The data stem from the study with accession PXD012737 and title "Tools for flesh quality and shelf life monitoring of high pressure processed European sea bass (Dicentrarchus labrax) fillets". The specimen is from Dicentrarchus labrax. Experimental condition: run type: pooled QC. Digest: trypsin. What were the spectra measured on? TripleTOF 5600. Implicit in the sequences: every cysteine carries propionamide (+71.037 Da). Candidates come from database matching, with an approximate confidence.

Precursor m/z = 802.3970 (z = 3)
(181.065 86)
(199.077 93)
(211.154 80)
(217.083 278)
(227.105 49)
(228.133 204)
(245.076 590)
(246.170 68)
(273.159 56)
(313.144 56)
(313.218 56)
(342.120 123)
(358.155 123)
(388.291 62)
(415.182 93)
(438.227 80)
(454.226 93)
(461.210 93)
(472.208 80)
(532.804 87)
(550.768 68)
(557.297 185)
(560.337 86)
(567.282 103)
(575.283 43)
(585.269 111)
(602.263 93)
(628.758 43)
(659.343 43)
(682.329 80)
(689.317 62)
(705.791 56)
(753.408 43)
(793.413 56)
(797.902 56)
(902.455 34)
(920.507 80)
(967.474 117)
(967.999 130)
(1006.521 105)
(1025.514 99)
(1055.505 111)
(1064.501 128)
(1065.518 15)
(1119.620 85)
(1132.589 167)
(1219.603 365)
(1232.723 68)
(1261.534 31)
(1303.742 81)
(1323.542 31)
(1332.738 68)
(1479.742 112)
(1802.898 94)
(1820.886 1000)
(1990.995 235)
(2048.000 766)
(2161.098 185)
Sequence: DELGGLPEDFLSSLEQDGDKLK (confident)
Chemical formula: C104H165N25O40 | Theoretical neutral mass: 2404.1646 Da | Precursor mass error: +1.9 ppm | Explained intensity: 65% | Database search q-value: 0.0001 | Neutral mass: 2404.169 Da | Order not fixed by the main ion series: D1-E2, F10-L11, S13-D17, G18-D19, K20-K22
Fragment annotation:
mz,ion
217.083,a2
228.133,int LGG
245.076,b2
358.155,b3
388.291,y3
415.182,b4
472.208,b5
560.337,y5
567.282,b6-H2O
682.329,b7
689.317,int PEDFLS
797.902,y14++
967.474,y17++
1064.501,b20-H2O++
1132.589,y10
1219.603,y11
1479.742,y13
1802.898,y16-H2O
1820.886,y16
1990.995,y18
2048.000,y19
2161.098,y20